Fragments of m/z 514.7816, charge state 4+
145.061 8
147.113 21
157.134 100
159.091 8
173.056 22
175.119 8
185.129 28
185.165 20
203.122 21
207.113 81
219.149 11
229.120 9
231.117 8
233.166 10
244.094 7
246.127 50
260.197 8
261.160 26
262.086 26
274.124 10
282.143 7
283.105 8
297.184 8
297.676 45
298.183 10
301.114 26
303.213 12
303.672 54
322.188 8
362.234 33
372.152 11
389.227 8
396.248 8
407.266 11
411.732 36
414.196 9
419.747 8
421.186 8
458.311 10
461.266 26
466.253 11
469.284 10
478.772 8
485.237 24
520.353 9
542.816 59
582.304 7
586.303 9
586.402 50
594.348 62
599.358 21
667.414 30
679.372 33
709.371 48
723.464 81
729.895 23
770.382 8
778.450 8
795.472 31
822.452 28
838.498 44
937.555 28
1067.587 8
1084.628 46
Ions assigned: internal-GD-CO 145.061 | y1 147.113 | a2 157.134 | internal-GD 173.056 | b2 185.129 | internal-IF-CO 233.166 | internal-DQ 244.094 | internal-C[Carbamidomethyl]I-CO 246.127 | internal-IF 261.160 | internal-TC[Carbamidomethyl] 262.086 | internal-C[Carbamidomethyl]I 274.124 | internal-GDQ 301.114 | y2 303.213 | y6²⁺ 362.234 | internal-IGDQ 414.196 | y7²⁺ 419.747 | y8²⁺ 469.284 | b5 485.237 | y9²⁺ 542.816 | y5 586.402 | y10²⁺ 599.358 | y11²⁺ 679.372 | y6 723.464 | y12²⁺ 729.895 | y7 838.498 | y8 937.555 | y9-NH3 1067.587 | y9 1084.628
Putative IDs:
  AIGDQLTC[Carbamidomethyl]IFVDHGLLRK - 0.99
Modified residues: carbamidomethylation on C8 | Monoisotopic mass: 2055.0935 Da | Backbone bonds with an ion: 12 of 17 | Protein: GMP synthase [glutamine-hydrolyzing] (guaA, Q8DU81) | Organism: Streptococcus mutans | Observed mass: 2055.097 Da | Residues whose order the peaks leave open: A1-I2, G3-Q5, G14-L16

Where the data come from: The material is from Streptococcus mutans serotype C. Recorded for this sample: material: cytoplasmic membrane; medium: Terleckyj defined medium; genotype: wild type. Digestion protease: trypsin. Instrument for these spectra: Q Exactive HF.